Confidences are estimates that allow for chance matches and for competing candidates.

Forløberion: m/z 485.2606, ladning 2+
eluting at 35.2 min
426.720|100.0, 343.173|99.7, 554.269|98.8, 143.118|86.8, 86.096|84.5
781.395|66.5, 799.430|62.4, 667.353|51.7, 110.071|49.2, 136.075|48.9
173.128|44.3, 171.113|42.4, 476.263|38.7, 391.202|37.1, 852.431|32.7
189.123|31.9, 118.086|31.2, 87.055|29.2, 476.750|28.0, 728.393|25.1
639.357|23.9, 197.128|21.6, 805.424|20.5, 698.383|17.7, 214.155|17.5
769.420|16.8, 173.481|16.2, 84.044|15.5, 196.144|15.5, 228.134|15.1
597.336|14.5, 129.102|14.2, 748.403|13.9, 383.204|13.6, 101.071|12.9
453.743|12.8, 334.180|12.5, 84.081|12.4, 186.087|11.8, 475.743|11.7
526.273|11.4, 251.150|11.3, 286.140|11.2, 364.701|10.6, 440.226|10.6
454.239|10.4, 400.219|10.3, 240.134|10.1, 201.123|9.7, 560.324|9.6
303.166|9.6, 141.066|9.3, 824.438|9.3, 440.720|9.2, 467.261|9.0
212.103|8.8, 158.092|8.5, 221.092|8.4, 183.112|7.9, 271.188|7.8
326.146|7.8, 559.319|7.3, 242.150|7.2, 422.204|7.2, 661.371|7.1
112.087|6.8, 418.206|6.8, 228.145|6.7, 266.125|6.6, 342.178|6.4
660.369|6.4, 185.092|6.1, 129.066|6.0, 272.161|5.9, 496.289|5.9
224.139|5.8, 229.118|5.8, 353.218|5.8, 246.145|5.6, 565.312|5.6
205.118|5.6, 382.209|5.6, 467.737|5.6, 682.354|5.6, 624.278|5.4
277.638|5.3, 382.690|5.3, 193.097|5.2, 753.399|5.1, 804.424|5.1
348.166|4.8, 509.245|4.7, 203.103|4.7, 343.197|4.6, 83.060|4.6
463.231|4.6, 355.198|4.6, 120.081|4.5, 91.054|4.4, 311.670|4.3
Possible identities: {"RADPNLNAV": "99%"}
Formula: C40H68N14O14
Theoretical neutral mass: 968.5039 Da
Bond coverage: 7 of 8
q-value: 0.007
From protein: Deubiquitinase MYSM1 (MYSM1, Q5VVJ2)
Taxon: Homo sapiens
Precursor neutral mass: 968.507 Da
Residues whose order the peaks leave open: R1-A2
Peak assignments:
86.096 Imm-L/I
87.055 Imm-N
112.087 Imm-R-NH3
118.086 y1
158.092 internal NA-CO
171.113 y2-H2O
186.087 internal NA
189.123 y2
212.103 b4-NH3++
228.134 internal NL
228.145 b2
277.638 b5++
286.140 y3-NH3
303.166 y3
326.146 b3-NH3
334.180 b6++
342.178 internal NLN
343.173 b3
382.690 b7-NH3++
391.202 b7++
418.206 b8-NH3++
426.720 b8++
440.226 b4
476.750 p-NH3++
526.273 a5
554.269 b5
639.357 a6
667.353 b6
753.399 a7
781.395 b7
824.438 a8
852.431 b8

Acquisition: The biological source of the sample is Homo sapiens. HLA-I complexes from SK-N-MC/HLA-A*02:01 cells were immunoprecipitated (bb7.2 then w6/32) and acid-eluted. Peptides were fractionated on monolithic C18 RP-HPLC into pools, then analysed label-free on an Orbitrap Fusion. Experimental condition: run type: fraction series; strain: SK-N-MC expressing HLA-A*02:01; material: cells; health: Ewing sarcoma; treatment: interferon gamma; dose: 100 IU/mL; time: 24 h; extract: HLA class I peptides (bb7.2 immunoprecipitation); fraction: 2. No enzymatic digestion preceded the measurement of these peptides. Acquisition: HCD on Orbitrap Fusion.